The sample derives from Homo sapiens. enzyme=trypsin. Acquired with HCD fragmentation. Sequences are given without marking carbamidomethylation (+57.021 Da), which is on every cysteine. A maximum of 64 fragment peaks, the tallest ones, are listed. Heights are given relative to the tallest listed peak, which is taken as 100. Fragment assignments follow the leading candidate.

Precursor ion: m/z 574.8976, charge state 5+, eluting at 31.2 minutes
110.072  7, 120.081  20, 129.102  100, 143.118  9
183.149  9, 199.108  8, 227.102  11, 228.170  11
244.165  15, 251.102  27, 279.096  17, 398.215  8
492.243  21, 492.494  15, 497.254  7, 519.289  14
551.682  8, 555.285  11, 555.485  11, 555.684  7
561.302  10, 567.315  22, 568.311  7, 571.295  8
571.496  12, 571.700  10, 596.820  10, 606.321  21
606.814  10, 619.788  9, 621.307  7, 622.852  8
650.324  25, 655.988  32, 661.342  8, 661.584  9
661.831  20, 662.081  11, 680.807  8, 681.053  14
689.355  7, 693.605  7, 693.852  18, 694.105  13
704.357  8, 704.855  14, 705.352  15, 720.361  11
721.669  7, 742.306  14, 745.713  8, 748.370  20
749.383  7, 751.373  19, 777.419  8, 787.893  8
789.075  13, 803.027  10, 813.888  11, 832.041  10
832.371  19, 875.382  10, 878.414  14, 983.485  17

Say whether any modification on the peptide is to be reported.
None.

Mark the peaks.
129.102 y(1)-18
228.170 b(2)
398.215 y(11)^3
497.254 y(9)^2
519.289 y(4)
561.302 y(10)^2
571.295 prec-18^5
571.496 prec-17^5
571.700 prec-17^5 M+1
596.820 y(11)^2
606.321 y(5)
622.852 b(11)^2
655.988 y(18)^3
661.342 y(12)^2
689.355 b(6)-17
704.855 y(13)^2
705.352 y(13)^2 M+1
748.370 y(14)^2
751.373 y(21)^3
777.419 b(7)
789.075 y(22)^3
813.888 y(15)^2
878.414 y(16)^2
983.485 y(18)^2

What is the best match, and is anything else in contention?
VKDYISAKPLEMSSEAKATSQSSERK (secure, 99%)

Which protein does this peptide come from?
StAR-related lipid transfer protein 7, mitochondrial (STARD7, Q9NQZ5), residues 332 to 357.